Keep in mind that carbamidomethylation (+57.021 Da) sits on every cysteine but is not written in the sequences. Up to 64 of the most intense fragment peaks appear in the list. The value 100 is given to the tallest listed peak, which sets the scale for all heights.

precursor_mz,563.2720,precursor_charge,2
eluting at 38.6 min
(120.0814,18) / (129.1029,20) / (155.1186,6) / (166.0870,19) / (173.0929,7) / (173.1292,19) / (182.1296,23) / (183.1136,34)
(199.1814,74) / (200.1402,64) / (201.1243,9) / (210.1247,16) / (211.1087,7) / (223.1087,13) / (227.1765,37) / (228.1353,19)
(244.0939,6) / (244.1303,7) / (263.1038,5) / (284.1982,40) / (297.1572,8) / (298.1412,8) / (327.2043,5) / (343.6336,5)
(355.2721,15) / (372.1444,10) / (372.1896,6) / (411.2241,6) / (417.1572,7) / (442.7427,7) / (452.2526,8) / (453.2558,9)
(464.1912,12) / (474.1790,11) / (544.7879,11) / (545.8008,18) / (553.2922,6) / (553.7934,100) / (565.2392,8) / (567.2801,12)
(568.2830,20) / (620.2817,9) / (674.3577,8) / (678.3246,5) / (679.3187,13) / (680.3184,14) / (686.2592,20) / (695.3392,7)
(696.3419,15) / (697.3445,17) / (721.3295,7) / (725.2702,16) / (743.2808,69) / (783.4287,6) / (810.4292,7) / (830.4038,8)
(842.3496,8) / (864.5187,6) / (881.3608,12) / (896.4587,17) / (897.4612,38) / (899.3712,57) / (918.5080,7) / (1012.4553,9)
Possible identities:
1. ILGVGPDGHTC (prob. 99%)
Theoretical neutral mass: 1124.5284 Da
Error: +0.9 ppm
Organism: Homo sapiens
Measured neutral mass: 1124.529 Da
Termini: one end was not made by the enzyme
Order taken from the database: P6-D7, H9-C11
Fragment assignments:
199.1814 a2
227.1765 b2
284.1982 b3
327.2043 int. LGVG
343.6336 y6²⁺
372.1444 y7²⁺
417.1572 y3
474.1790 y4
686.2592 y6
725.2702 y7-H2O
743.2808 y7
842.3496 y8
881.3608 y9-H2O
899.3712 y9
1012.4553 y10

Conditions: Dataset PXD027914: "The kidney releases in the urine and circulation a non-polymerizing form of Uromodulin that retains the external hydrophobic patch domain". The sample was obtained from Homo sapiens. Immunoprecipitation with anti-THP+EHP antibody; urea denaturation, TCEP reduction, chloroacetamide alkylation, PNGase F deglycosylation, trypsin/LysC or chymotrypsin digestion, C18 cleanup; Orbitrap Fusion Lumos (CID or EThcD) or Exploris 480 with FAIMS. Recorded for this sample: method: Orbitrap Fusion Lumos, chymotrypsin digest, EThcD. Digestion protease: chymotrypsin. The experiment used HCD for fragmentation.